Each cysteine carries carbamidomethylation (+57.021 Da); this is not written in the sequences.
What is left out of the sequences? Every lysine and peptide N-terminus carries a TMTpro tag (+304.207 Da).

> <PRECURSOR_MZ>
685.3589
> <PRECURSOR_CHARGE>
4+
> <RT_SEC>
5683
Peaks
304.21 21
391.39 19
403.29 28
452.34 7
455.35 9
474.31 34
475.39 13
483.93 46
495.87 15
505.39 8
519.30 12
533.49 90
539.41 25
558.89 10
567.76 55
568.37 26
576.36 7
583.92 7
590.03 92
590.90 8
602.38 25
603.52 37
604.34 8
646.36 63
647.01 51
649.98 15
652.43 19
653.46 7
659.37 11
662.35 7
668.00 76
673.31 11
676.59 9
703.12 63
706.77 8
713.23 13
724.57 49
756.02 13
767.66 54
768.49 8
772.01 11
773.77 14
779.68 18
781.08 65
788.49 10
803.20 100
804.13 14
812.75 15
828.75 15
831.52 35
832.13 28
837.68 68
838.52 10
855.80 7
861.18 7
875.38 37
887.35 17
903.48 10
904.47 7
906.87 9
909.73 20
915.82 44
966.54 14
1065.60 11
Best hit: LSFEQGVLILEAGSSDDAQAVER
Chance of being right: 0.99
Chemical formula: C112[13C]7H193N29[15N]2O42
Monoisotopic mass: 2737.4095 Da
Share of listed intensity explained: 55%
Cleavages seen: 19 of 22
Observed mass: 2737.406 Da
Order not fixed by the main ion series: L1-S2, E4-Q5, E22-R23
Fragment ions: 304.21 = y2, 403.29 = y3, 474.31 = y4, 602.38 = y5, 673.31 = y6, 788.49 = y7, 903.48 = y8, 452.34 = y8^2, 495.87 = y9^2, 539.41 = y10^2, 567.76 = y11^2, 603.52 = y12^2, 668.00 = y13^2, 724.57 = y14^2, 781.08 = y15^2, 837.68 = y16^2, 915.82 = y18^2, 505.39 = b2, 652.43 = b3, 966.54 = b6, 1065.60 = b7, 767.66 = b11^2, 803.20 = b12^2, 831.52 = b13^2, 875.38 = b14^2, 558.89 = y11-H2O^2, 909.73 = b15-H2O^2 or b5, 475.39 = y4 isotope, 653.46 = b3 isotope, 904.47 = y8 isotope

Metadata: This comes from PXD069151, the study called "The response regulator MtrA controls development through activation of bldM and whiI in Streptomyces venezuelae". The biological source of the sample is Streptomyces venezuelae. Sample conditions: strain: NRRL B-65442; material: mycelium from agar colonies; time: 5 days; mixed channels: wild type and mtrA deletion, each on MYM agar and R2YE agar; genome: NZ_CP018074.1. Peptides were generated by digestion with trypsin. Acquired on Orbitrap Eclipse with CID. MS2 resolution: low (0.5 m/z tolerance).